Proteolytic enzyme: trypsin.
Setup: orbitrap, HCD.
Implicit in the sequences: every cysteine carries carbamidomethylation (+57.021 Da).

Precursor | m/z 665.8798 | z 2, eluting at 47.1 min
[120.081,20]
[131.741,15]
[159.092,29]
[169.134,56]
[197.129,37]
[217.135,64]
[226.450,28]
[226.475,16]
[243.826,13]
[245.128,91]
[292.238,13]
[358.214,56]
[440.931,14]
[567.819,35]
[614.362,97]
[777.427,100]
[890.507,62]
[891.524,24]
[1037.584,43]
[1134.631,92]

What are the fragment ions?
y5 614.362; y6 777.427; y7 890.507; y8 1037.584; y9 1134.631; y9^2 567.819; b2 197.129; a2 169.134; int(PF-28) 217.135; int(PF) 245.128; int(PFI) 358.214; imm(F) 120.081

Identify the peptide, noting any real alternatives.
PVPFIYPLQTR, probability 99%

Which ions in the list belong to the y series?
y5, y6, y7, y8 and y9.